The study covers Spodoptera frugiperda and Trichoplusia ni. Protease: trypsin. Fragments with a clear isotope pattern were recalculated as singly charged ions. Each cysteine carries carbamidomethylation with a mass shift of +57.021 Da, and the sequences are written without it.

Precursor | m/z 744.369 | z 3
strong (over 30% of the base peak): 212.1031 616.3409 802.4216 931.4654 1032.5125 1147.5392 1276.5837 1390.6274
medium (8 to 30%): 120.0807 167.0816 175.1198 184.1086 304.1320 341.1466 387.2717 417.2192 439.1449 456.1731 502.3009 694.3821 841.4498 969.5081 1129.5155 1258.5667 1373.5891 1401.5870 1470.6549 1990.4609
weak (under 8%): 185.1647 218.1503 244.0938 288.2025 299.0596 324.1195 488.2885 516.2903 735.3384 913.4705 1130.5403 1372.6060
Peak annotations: 120.0807 (F immonium) | 185.1647 (a2) | 218.1503 (y2) | 417.2192 (b4) | 516.2903 (b5) | 694.3821 (y6) | 841.4498 (y7) | 969.5081 (y8)
Candidate peptides:
1) LVM(ox)GVIGDSGDTTQFAEYIAK (fairly confident, 90%)
Matched intensity: 8%; From protein: Proteasome subunit beta (LOC113495660, A0A7E5VPQ2); Residues: 47-67; Taxon: Trichoplusia ni; Observed mass: 2230.085 Da; Residues whose order the peaks leave open: L1-G4, I6-T13, A16-I19, A20-K21